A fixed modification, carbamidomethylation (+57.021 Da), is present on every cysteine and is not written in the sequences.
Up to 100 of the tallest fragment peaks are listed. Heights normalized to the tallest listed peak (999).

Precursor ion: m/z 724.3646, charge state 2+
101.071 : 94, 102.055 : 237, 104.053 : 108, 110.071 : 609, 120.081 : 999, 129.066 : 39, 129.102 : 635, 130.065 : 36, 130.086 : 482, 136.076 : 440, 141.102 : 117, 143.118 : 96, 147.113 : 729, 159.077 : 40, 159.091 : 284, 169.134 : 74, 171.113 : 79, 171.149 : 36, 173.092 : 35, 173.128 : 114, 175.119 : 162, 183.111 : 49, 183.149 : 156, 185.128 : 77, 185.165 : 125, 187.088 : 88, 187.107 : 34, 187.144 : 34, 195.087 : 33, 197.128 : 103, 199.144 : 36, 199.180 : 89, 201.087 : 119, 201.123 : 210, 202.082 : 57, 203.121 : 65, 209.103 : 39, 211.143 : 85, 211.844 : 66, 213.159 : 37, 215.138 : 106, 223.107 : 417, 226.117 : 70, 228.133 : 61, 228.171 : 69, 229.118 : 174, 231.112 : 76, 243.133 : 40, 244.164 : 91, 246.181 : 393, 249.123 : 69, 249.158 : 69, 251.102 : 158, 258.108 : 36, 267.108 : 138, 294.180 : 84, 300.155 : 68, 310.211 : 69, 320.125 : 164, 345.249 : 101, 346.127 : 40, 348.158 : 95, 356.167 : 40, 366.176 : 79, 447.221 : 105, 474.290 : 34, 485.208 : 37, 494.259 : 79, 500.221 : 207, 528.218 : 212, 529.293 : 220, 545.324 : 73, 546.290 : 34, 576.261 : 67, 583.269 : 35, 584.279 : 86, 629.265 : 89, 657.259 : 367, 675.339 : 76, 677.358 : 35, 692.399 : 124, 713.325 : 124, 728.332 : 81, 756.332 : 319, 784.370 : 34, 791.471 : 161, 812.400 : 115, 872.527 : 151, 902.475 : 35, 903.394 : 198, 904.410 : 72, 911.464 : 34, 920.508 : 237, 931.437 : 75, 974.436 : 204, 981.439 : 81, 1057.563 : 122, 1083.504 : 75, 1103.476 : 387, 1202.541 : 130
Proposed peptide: GDFAHEVFAEVVK (prob. 99%)
PTMs: none; Monoisotopic mass: 1446.7143 Da; Explained intensity: 61%; Backbone bonds with an ion: 10 of 12; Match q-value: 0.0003; Precursor neutral mass: 1446.715 Da
Marked peaks: 102.055 -> immonium E, 110.071 -> immonium H, 120.081 -> immonium F, 129.102 -> y1-H2O, 130.086 -> y1-NH3, 147.113 -> y1, 171.149 -> internal VV-CO, 173.092 -> internal AE-CO, 199.144 -> internal VV, 201.087 -> internal AE, 201.123 -> internal EV-CO, 209.103 -> internal AH, 228.171 -> y2-H2O, 229.118 -> internal EV, 246.181 -> y2, 267.108 -> internal HE, 300.155 -> internal AEV, 320.125 -> b3, 345.249 -> y3, 366.176 -> internal HEV, 447.221 -> internal EVFA, 474.290 -> y4, 500.221 -> a5, 528.218 -> b5, 529.293 -> y9(2+), 545.324 -> y5, 629.265 -> a6, 657.259 -> b6, 692.399 -> y6, 728.332 -> a7, 756.332 -> b7, 791.471 -> y7, 903.394 -> b8, 920.508 -> y8, 974.436 -> b9, 1057.563 -> y9, 1103.476 -> b10, 1202.541 -> b11

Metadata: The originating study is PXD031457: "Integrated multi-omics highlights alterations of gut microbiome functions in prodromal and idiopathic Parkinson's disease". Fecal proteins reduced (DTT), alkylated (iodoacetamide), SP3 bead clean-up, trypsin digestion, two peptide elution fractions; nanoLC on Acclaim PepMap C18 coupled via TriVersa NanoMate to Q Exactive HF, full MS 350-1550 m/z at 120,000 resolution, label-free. Experimental condition: organism: human gut metagenome; material: feces. The digest was prepared with trypsin. Mass spectrometer used: Q Exactive HF.